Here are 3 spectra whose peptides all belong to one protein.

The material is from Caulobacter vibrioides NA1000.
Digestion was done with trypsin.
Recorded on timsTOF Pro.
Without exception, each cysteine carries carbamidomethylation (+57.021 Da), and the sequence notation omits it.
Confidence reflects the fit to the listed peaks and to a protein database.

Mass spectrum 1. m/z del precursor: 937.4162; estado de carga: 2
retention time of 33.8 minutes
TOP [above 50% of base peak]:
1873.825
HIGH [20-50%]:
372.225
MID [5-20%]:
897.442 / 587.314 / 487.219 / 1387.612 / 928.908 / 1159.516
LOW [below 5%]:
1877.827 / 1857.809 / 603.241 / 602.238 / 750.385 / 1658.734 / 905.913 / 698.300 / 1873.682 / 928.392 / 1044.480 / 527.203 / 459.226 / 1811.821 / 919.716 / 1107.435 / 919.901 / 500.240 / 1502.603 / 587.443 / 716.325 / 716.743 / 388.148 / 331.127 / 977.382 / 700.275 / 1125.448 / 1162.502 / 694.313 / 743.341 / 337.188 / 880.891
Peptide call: NTDGVDLDM[Oxidation]FYSQPQK, probability 99%
Annotation:
372.225	y3
587.314	y5
750.385	y6
897.442	y7
1044.480	y8
1159.516	y9
1387.612	y11
694.313	y11++
1658.734	y14
331.127	b3
388.148	b4
487.219	b5
602.238	b6
977.382	b9
1502.603	b13
698.300	b7-NH3
1107.435	b10-NH3
928.908	precursor-NH3++
1873.825	precursor

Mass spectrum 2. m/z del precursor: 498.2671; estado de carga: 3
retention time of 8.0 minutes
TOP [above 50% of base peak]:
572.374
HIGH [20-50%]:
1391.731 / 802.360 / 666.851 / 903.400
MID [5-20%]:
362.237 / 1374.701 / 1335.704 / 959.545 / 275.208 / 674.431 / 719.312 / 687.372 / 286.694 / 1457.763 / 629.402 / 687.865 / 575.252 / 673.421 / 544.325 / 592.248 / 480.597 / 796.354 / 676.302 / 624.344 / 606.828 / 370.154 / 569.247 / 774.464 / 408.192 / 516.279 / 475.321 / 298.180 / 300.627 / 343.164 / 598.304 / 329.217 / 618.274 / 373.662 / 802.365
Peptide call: TGSCKGQTTPISKK, probability 99%
Annotation:
275.208	y2
362.237	y3
475.321	y4
572.374	y5
286.694	y5++
673.421	y6
774.464	y7
959.545	y9
544.325	y10++
624.344	y11++
1391.731	y13
719.312	b7
1374.701	y13-NH3
687.372	y13-H2O++
687.865	y13-NH3++
802.360	b8-H2O
903.400	b9-H2O
329.217	int ISK

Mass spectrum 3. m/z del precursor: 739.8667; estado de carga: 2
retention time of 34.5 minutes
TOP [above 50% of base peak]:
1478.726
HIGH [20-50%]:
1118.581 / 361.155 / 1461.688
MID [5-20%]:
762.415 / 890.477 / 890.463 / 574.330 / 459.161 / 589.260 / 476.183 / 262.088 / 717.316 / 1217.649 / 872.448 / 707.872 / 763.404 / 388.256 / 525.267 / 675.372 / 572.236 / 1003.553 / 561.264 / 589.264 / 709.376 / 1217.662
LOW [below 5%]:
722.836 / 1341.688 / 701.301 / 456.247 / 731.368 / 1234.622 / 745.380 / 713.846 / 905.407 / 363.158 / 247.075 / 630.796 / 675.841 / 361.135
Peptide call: M[Oxidation]NVDLQSTWQLK, probability 99%
Annotation:
388.256	y3
574.330	y4
675.372	y5
762.415	y6
890.477	y7
1003.553	y8
1118.581	y9
1217.649	y10
262.088	b2
361.155	b3
476.183	b4
589.264	b5
717.316	b6
905.407	b8
745.380	y6-NH3
872.448	y7-H2O
459.161	b4-NH3
525.267	b5-CH4SO
572.236	b5-NH3
707.872	precursor-CH4SO++
731.368	precursor-NH3++
1478.726	precursor
456.247	int VDLQ

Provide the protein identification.
TonB-dependent outer membrane receptor (CCNA_01155, A0A0H3C8S1).

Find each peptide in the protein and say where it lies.
NTDGVDLDMFYSQPQK (183-198), TGSCKGQTTPISKK (480-493), MNVDLQSTWQLK (830-841).

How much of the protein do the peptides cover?
Coverage 4% (42/977 residues).